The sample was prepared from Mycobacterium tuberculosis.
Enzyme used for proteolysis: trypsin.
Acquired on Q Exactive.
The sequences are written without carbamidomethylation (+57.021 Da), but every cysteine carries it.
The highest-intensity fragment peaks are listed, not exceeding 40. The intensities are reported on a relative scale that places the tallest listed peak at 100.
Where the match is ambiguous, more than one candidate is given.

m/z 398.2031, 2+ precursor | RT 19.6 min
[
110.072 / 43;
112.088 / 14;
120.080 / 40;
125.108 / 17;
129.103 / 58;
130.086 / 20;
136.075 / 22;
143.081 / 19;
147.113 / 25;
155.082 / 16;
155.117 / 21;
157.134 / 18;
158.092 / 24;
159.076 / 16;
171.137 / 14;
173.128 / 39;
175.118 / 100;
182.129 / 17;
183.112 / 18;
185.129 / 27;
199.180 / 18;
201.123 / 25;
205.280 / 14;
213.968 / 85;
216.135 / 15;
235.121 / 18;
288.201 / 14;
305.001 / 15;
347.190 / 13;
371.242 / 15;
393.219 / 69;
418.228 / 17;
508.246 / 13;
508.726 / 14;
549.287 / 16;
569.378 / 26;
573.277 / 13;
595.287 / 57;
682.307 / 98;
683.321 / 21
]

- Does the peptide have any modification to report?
  No modifications to list.

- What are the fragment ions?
  - 112.088: immonium R-NH3
- 120.080: immonium F
- 158.092: y1-NH3
- 173.128: a2
- 175.118: y1
- 183.112: b2-H2O
- 201.123: b2
- 393.219: y3
- 508.246: y4
- 595.287: y5
- 682.307: y6

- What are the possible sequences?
  LSSDAFR (99%)

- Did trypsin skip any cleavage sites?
  No missed cleavages.